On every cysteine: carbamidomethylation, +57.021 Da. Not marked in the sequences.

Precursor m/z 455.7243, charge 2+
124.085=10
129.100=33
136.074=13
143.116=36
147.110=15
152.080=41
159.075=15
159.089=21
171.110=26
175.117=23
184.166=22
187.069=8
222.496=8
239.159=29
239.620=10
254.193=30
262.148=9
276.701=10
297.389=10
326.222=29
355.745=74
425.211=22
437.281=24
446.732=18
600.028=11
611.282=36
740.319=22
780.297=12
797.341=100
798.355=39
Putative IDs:
* IGEWYSR (firm)
Calculated monoisotopic mass: 909.4345 Da | Mass error: -0.5 ppm | Intensity explained: 41% | Bonds covered: 6 of 6 | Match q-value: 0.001 | Protein match: Prostaglandin E synthase 2 (MJC20.26, Q9FHX0) | Position in protein: 296-302 | Residues the ladder does not order: none
Peak annotations:
mz,ion
136.07,immonium Y
143.12,a2
159.09,immonium W
171.11,b2
175.12,y1
262.15,y2
425.21,y3
611.28,y4
740.32,y5
797.34,y6

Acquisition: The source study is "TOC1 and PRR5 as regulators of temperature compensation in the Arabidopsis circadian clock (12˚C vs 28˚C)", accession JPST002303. This one is from Arabidopsis thaliana. Digestion of the proteins employed trypsin. Fragment spectra were generated by HCD and measured on Orbitrap Exploris 480.